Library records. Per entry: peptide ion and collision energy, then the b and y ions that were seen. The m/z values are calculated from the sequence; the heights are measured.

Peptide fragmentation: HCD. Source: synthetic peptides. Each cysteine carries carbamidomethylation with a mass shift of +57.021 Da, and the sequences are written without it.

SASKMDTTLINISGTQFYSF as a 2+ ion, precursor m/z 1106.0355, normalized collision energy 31
```
159.076|5 "b2"
166.086|13 "y1"
253.118|59 "y2"
374.203|7 "b4"
416.182|22 "y3"
505.244|26 "b5"
524.771|5 "b10^2"
563.250|25 "y4"
581.792|17 "b11^2"
620.271|43 "b6"
638.334|7 "b12^2"
681.850|6 "b13^2"
691.309|8 "y5"
721.319|27 "b7"
760.885|9 "b15^2"
822.366|29 "b8"
849.378|8 "y7"
898.448|37 "b17^2"
935.450|83 "b9"
936.410|51 "y8"
1048.534|100 "b10"
1162.577|41 "b11"
1275.661|66 "b12"
1362.693|18 "b13"
```

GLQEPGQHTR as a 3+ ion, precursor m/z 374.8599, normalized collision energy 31
```
171.113|17 "b2"
175.119|18 "y1"
207.116|3 "y3^2"
276.167|20 "y2"
299.171|2 "b3"
299.656|11 "y5^2"
348.183|100 "y6^2"
412.704|2 "y7^2"
413.226|29 "y3"
541.284|11 "y4"
582.288|2 "b6"
598.306|33 "y5"
695.358|89 "y6"
```

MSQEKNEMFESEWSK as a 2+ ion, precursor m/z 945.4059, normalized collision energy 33
```
147.113|36 "y1"
219.080|12 "b2"
234.145|100 "y2"
347.138|28 "b3"
420.224|97 "y3"
476.181|35 "b4"
549.267|23 "y4"
604.276|13 "b5"
636.299|63 "y5"
707.819|11 "y11^2"
718.319|21 "b6"
765.341|43 "y6"
772.340|9 "y12^2"
847.361|27 "b7"
879.886|21 "y14^2"
912.410|57 "y7"
978.402|20 "b8"
1043.450|38 "y8"
1125.470|7 "b9"
1172.493|31 "y9"
1286.536|76 "y10"
1414.631|34 "y11"
1470.588|12 "b12"
1543.673|15 "y12"
```

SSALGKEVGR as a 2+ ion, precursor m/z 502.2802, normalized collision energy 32
```
175.071|11 "b2"
175.119|4 "y1"
232.140|6 "y2"
246.108|41 "b3"
294.677|3 "y5^2"
323.188|12 "y6^2"
331.209|16 "y3"
359.193|4 "b4"
379.730|33 "y7^2"
415.248|39 "y8^2"
416.214|2 "b5"
458.764|24 "y9^2"
460.251|25 "y4"
544.309|1 "b6"
588.346|16 "y5"
645.368|100 "y6"
673.352|3 "b7"
758.452|25 "y7"
772.420|1 "b8"
829.489|13 "y8"
916.521|1 "y9"
```

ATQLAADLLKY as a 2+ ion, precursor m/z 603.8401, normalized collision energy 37
```
173.092|22 "b2"
182.081|11 "y1"
301.151|27 "b3"
310.176|100 "y2"
414.235|13 "b4"
423.260|17 "y3"
485.272|8 "b5"
536.344|8 "y4"
556.309|1 "b6"
568.322|1 "y10^2"
651.371|8 "y5"
671.336|2 "b7"
722.408|9 "y6"
784.420|1 "b8"
793.445|17 "y7"
906.529|10 "y8"
1034.588|2 "y9"
```

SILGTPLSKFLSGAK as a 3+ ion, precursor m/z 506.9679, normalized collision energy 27
```
147.113|1 "y1"
201.123|17 "b2"
218.150|1 "y2"
275.171|1 "y3"
314.207|1 "b3"
362.203|1 "y4"
419.245|1 "y8^2"
475.287|1 "y5"
524.313|28 "y10^2"
574.837|6 "y11^2"
603.348|26 "y12^2"
622.356|2 "y6"
651.377|13 "b13^2"
659.890|100 "y13^2"
716.432|1 "y14^2"
750.451|1 "y7"
837.483|3 "y8"
950.567|1 "y9"
1047.620|5 "y10"
```

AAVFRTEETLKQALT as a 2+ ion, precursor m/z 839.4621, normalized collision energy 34
```
120.066|5 "y1"
143.081|9 "b2"
233.150|9 "y2"
242.150|14 "b3"
389.218|2 "b4"
432.245|4 "y4"
452.261|1 "y8^2"
452.730|2 "b8^2"
503.254|5 "b9^2"
545.319|14 "b5"
559.796|1 "b10^2"
560.340|9 "y5"
623.843|3 "b11^2"
645.357|2 "y11^2"
646.367|3 "b6"
673.424|1 "y6"
687.872|69 "b12^2"
723.391|61 "b13^2"
775.410|18 "b7"
779.933|8 "b14^2"
904.452|37 "b8"
1005.500|53 "b9"
1118.584|100 "b10"
1246.679|65 "b11"
1289.706|2 "y11"
1374.738|4 "b12"
1436.774|1 "y12"
1445.775|1 "b13"
```

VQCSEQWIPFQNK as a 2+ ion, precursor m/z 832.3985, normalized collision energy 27
```
147.113|1 "y1"
228.134|13 "b2"
261.156|6 "y2"
388.165|6 "b3"
389.214|4 "y3"
475.197|1 "b4"
536.283|3 "y4"
604.240|2 "b5"
633.336|100 "y5"
718.835|1 "y11^2"
732.298|3 "b6"
746.420|10 "y6"
782.864|1 "y12^2"
918.377|7 "b7"
1031.462|8 "b8"
1060.557|3 "y8"
1128.514|1 "b9"
1189.600|2 "y9"
1275.583|1 "b10"
1276.632|4 "y10"
1403.641|1 "b11"
1436.663|9 "y11"
```

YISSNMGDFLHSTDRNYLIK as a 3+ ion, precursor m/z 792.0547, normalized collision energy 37
```
147.113|71 "y1"
260.197|47 "y2"
277.155|68 "b2"
364.187|12 "b3"
373.281|17 "y3"
536.344|11 "y4"
623.831|23 "y10^2"
650.387|7 "y5"
680.373|13 "y11^2"
753.907|33 "y12^2"
806.488|45 "y6"
839.931|37 "y14^2"
905.451|21 "y15^2"
919.910|29 "b16^2"
921.515|13 "y7"
962.473|19 "y16^2"
1005.989|11 "y17^2"
1022.563|23 "y8"
1049.505|58 "y18^2"
1109.595|100 "y9"
1246.654|98 "y10"
1359.738|28 "y11"
1506.806|16 "y12"
1621.833|8 "y13"
1678.855|12 "y14"
```

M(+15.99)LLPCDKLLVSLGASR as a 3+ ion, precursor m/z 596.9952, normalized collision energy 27
```
175.119|1 "y1"
252.150|1 "y5^2"
261.127|23 "b2"
262.151|1 "y2"
295.666|1 "y6^2"
333.188|2 "y3"
345.201|3 "y7^2"
374.211|37 "b3"
390.210|29 "y4"
401.743|1 "y8^2"
437.712|3 "b7^2"
494.254|11 "b8^2"
503.294|11 "y5"
522.332|1 "y10^2"
550.796|7 "b9^2"
579.846|1 "y11^2"
590.326|38 "y6"
600.330|4 "b10^2"
631.294|1 "b5"
643.846|3 "b11^2"
659.861|3 "y12^2"
689.394|24 "y7"
700.388|1 "b12^2"
708.387|100 "y13^2"
728.899|1 "b13^2"
746.321|1 "b6"
764.929|25 "y14^2"
802.478|9 "y8"
807.933|1 "b15^2"
821.471|4 "y15^2"
874.416|3 "b7"
915.562|3 "y9"
987.500|7 "b8"
1043.657|1 "y10"
1100.584|6 "b9"
1158.684|1 "y11"
1199.653|1 "b10"
```

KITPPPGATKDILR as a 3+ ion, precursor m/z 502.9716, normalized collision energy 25
```
175.119|2 "y1"
242.186|12 "b2"
322.708|2 "y5^2"
343.234|12 "b3"
373.232|4 "y6^2"
401.287|3 "y3"
440.287|2 "b4"
485.788|5 "y9^2"
516.314|7 "y4"
534.314|24 "y10^2"
537.340|2 "b5"
553.814|3 "b11^2"
582.840|98 "y11^2"
633.364|100 "y12^2"
644.409|3 "y5"
689.906|25 "y13^2"
691.414|2 "b7"
745.457|3 "y6"
863.499|1 "b9"
873.515|2 "y8"
970.568|3 "y9"
1067.621|6 "y10"
```